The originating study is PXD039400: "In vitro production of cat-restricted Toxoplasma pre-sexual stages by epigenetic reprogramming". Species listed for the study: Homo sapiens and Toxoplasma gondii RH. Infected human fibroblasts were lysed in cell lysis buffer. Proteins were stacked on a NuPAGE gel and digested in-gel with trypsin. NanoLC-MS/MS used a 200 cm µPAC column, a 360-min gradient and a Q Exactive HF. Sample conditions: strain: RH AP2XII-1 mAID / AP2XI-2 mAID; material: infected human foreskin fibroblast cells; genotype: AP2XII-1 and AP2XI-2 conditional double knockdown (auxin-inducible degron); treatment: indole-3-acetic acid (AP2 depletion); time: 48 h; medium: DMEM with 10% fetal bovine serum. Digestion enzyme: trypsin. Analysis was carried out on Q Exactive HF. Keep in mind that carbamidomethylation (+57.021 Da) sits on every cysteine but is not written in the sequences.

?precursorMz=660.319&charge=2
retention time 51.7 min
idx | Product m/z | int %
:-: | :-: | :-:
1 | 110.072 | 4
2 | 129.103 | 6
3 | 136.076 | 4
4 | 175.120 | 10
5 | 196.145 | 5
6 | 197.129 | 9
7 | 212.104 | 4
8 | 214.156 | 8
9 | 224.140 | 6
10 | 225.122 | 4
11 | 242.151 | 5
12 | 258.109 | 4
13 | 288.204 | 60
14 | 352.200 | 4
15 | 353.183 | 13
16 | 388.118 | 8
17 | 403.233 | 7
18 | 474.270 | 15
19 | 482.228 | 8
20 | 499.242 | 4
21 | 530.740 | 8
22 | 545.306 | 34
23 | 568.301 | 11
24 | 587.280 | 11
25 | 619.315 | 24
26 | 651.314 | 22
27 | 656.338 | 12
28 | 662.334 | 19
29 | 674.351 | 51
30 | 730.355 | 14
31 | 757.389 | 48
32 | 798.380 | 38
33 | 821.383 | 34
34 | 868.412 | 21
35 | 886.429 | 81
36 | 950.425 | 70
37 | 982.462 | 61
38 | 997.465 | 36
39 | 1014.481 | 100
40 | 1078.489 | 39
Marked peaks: 175.120 is y1 | 288.204 is y2 | 403.233 is y3 | 474.270 is y4 | 545.306 is y5 | 674.351 is y6 | 821.383 is y7 | 950.425 is y8 | 1078.489 is y9 | 242.151 is b2 | 656.338 is y6-H2O | 757.389 is y7-CH4SO | 886.429 is y8-CH4SO | 530.740 is y9-H2O^2 | 587.280 is y10-H2O^2 | 224.140 is b2-H2O | 225.122 is b2-NH3 | 352.200 is b3-H2O | 353.183 is b3-NH3 | 482.228 is b4-NH3 | 214.156 is a2 | 651.314 is precursor-H2O^2 | 258.109 is int. QE
Peptide: QLQEM[Oxidation]EAADLR
Reliability: firm, 99%
Other contenders: none in contention
Modifications: oxidation on M5; Theoretical neutral mass: 1318.6187 Da; Bond coverage: 9 of 10; Protein match: DnaK family protein (BN1205_067845, V4ZFG5); Protein's organism: Toxoplasma gondii